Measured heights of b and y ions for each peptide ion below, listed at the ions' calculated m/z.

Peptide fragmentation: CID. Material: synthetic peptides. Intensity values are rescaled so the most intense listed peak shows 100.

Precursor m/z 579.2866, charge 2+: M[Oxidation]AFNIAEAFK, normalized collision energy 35
219.080 34 b2
283.153 1 y5++
294.181 14 y2
365.218 27 y3
366.148 44 b3
396.716 1 y7++
470.250 5 y8++
480.191 14 b4
494.261 30 y4
565.298 89 y5
593.275 29 b5
664.312 12 b6
678.382 26 y6
792.425 91 y7
793.355 41 b7
864.392 10 b8
939.493 100 y8
1010.531 13 y9
1011.460 29 b9

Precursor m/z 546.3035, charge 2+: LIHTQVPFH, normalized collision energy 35
156.077 3 y1
227.175 2 b2
233.145 1 b4++
250.137 1 y4++
297.174 1 b5++
303.145 2 y2
314.166 1 y5++
364.234 17 b3
395.235 4 b7++
400.198 27 y3
433.219 100 y7++
465.282 6 b4
468.769 1 b8++
489.761 6 y8++
499.266 12 y4
593.341 15 b5
627.325 5 y5
692.409 26 b6
728.373 26 y6
789.462 1 b7
865.432 14 y7
936.530 15 b8
978.516 1 y8

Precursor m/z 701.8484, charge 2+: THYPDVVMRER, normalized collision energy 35
239.114 39 b2
304.162 3 y2
345.689 1 y5++
357.166 1 b6++
395.224 10 y6++
402.177 93 b3
452.737 4 y7++
460.263 4 y3
472.221 1 b8++
499.230 1 b4
501.263 33 y8++
550.271 2 b9++
582.795 67 y9++
591.303 6 y4
614.257 50 b5
651.325 18 y10++
690.372 7 y5
713.325 3 b6
789.440 100 y6
812.394 3 b7
904.467 4 y7
943.434 3 b8
1001.520 64 y8
1099.535 4 b9
1164.583 16 y9
1228.578 34 b10

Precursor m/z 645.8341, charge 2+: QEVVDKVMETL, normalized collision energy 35
233.150 23 y2
258.108 9 b2
350.187 1 b6++
357.177 16 b3
362.192 12 y3
418.215 1 y7++
456.245 11 b4
465.242 2 b8++
467.749 9 y8++
493.233 18 y4
517.284 10 y9++
571.272 48 b5
580.287 100 b10++
592.301 12 y5
699.367 4 b6
720.396 16 y6
798.436 7 b7
835.423 38 y7
929.476 10 b8
934.491 31 y8
1033.560 19 y9
1058.519 17 b9
1159.566 2 b10
1162.602 1 y10

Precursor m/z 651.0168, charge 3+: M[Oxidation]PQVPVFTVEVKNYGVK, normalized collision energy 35
245.095 3 b2
246.181 1 y2
303.203 1 y3
373.154 3 b3
404.240 4 y7++
466.266 1 y4
468.761 1 y8++
472.222 6 b4
518.295 3 y9++
568.819 4 y10++
569.275 4 b5
580.309 7 y5
642.353 5 y11++
668.344 2 b6
686.371 1 b12++
691.888 6 y12++
708.404 6 y6
740.414 100 y13++
743.392 1 b13++
789.948 55 y14++
807.472 6 y7
815.412 2 b7
824.924 1 b14++
853.435 2 b15++
853.977 28 y15++
902.504 23 y16++
902.969 23 b16++
916.460 2 b8
936.515 7 y8
1015.528 1 b9
1035.583 2 y9
1136.631 1 y10
1144.571 1 b10
1243.639 1 b11
1283.699 1 y11
1371.734 1 b12
1382.768 1 y12
1479.821 1 y13
1578.889 1 y14

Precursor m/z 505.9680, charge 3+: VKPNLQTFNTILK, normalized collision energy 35
147.113 1 y1
187.144 1 y3++
220.137 1 b4++
228.171 27 b2
237.668 1 y4++
260.197 3 y2
276.679 1 b5++
294.689 1 y5++
325.223 3 b3
340.708 23 b6++
368.224 9 y6++
373.281 6 y3
391.232 17 b7++
418.747 15 y7++
439.266 2 b4
464.766 7 b8++
474.329 9 y4
482.777 8 y8++
521.788 1 b9++
539.319 2 y9++
552.350 7 b5
572.311 3 b10++
588.372 21 y5
596.340 1 y10++
644.867 100 y11++
680.409 7 b6
685.396 7 b12++
708.914 11 y12++
735.440 25 y6
781.457 5 b7
836.488 41 y7
928.525 1 b8
964.546 2 y8
1042.568 1 b9
1077.630 1 y9
1143.616 1 b10

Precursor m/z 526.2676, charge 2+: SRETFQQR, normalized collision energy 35
175.119 40 y1
244.140 24 b2
289.656 1 y4++
303.178 14 y2
311.153 3 b5++
340.180 6 y5++
373.183 15 b3
375.182 4 b6++
404.701 28 y6++
431.236 19 y3
439.212 12 b7++
474.231 44 b4
482.752 21 y7++
578.305 33 y4
621.299 35 b5
679.352 58 y5
749.358 49 b6
808.395 100 y6
877.416 50 b7
964.496 1 y7

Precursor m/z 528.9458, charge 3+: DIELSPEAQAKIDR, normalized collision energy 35
175.119 1 y1
202.119 2 y3++
229.118 13 b2
290.146 1 y2
358.161 9 b3
365.714 1 y6++
401.233 1 y7++
403.230 1 y3
465.754 1 y8++
471.245 10 b4
514.280 26 y9++
557.796 26 y10++
558.277 28 b5
591.804 1 b11++
602.362 1 y5
614.338 42 y11++
655.330 1 b6
678.859 100 y12++
730.421 1 y6
735.402 1 y13++
784.372 1 b7
855.409 1 b8
1114.585 1 y10

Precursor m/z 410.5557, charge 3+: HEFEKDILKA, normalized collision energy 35
218.150 19 y2
222.663 2 y4++
267.109 22 b2
272.114 1 b4++
280.176 10 y5++
331.234 61 y3
336.161 19 b5++
344.224 38 y6++
414.177 2 b3
444.318 20 y4
450.217 37 b7++
482.279 28 y8++
506.759 40 b8++
543.220 53 b4
546.800 15 y9++
559.345 76 y5
570.806 100 b9++
671.315 22 b5
687.440 4 y6
786.342 4 b6
899.426 1 b7

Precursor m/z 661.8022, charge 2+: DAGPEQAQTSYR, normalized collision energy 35
187.071 1 b2
244.093 1 b3
338.182 11 y2
341.146 1 b4
363.182 1 y6++
425.214 16 y3
427.212 1 y7++
470.188 5 b5
526.262 29 y4
540.259 53 y9++
568.770 100 y10++
598.247 12 b6
604.289 5 y11++
654.321 18 y5
669.284 2 b7
725.358 32 y6
797.342 11 b8
853.416 14 y7
898.390 6 b9
982.459 2 y8
985.422 4 b10
1079.512 4 y9
1136.533 3 y10
1148.485 2 b11

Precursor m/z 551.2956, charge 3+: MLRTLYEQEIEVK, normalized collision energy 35
188.116 1 y3++
201.120 1 b3++
244.658 1 y4++
245.132 7 b2
246.181 31 y2
251.644 1 b4++
308.186 10 b5++
309.179 1 y5++
373.208 23 y6++
389.718 21 b6++
401.233 10 b3
437.729 12 y7++
454.239 89 b7++
488.308 64 y4
502.281 7 b4
518.268 66 b8++
519.261 53 y8++
582.790 46 b9++
615.365 51 b5
617.350 88 y5
626.327 4 y10++
639.332 30 b10++
704.378 99 y11++
745.409 100 y6
753.387 29 b12++
760.920 39 y12++
778.428 55 b6
874.452 38 y7
907.471 29 b7
1035.529 4 b8
1037.515 11 y8
1150.599 1 y9
1164.572 4 b9
1251.647 1 y10
1277.656 1 b10
1406.698 1 b11
1407.748 1 y11

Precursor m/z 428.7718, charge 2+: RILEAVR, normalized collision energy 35
175.119 71 y1
270.192 3 b2
274.187 4 y2
292.182 1 b5++
294.179 1 y5++
341.716 1 b6++
345.224 83 y3
350.721 1 y6++
383.277 10 b3
474.267 10 y4
512.319 80 b4
583.356 54 b5
587.351 41 y5
682.425 100 b6
700.435 51 y6

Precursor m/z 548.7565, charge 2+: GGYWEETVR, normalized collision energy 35
175.119 10 y1
274.187 16 y2
278.114 20 b3
317.164 1 y5++
375.235 26 y3
410.203 14 y6++
464.193 40 b4
491.735 77 y7++
504.278 57 y4
520.246 2 y8++
593.235 27 b5
633.320 100 y5
722.278 17 b6
819.400 91 y6
823.326 13 b7
922.394 13 b8
982.463 2 y7